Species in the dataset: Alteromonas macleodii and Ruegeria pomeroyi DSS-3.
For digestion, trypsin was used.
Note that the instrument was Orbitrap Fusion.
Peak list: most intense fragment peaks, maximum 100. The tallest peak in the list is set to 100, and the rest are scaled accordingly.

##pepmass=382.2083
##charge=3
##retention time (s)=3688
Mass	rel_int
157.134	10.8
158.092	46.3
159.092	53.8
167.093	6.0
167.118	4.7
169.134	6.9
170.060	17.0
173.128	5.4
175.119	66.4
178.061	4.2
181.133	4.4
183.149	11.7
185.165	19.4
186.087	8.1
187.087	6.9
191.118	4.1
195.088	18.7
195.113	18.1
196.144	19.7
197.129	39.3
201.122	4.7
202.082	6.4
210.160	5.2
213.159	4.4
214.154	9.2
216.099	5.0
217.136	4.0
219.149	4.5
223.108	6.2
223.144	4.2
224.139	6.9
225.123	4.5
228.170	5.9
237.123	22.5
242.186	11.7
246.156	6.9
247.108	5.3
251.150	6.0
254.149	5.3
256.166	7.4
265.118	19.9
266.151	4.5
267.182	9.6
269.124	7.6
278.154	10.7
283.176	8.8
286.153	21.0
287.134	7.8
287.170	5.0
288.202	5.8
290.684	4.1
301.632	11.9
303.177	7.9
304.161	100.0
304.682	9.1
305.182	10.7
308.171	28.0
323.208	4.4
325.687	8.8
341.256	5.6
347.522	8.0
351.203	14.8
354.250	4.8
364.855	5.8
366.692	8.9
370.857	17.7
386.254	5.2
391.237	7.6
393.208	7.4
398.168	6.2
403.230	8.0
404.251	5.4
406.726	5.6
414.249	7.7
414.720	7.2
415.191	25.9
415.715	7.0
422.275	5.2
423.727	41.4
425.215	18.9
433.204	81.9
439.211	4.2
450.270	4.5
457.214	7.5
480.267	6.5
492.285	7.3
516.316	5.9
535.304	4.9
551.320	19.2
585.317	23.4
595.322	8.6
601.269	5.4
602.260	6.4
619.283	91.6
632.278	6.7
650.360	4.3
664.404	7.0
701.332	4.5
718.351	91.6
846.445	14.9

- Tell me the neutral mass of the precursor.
  Take the m/z, subtract 1.00728, multiply what remains by 3, and you get 1143.603 Da.

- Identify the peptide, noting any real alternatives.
  1. NALKVWEER (confidence 99%)

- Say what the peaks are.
  y1 = 175.119, y2 = 304.161, y3 = 433.204, y4 = 619.283, y5 = 718.351, y6 = 846.445, y6++ = 423.727, y7++ = 480.267, b2 = 186.087, y2-H2O = 286.153, y2-NH3 = 287.134, y3-H2O = 415.191, y4-H2O = 601.269, y4-NH3 = 602.260, y4-NH3++ = 301.632, y6-H2O++ = 414.720, a2 = 158.092, internal KV = 228.170, internal LK = 242.186, internal LKV = 341.256, internal KVW = 414.249, imm W = 159.092

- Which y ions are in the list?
  y1, y2, y3, y4, y5, y6 and y7.

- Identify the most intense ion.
  Ion y2 is the peak at m/z 304.161: the last 2 residues (ER), charge 1+.

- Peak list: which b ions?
  b2.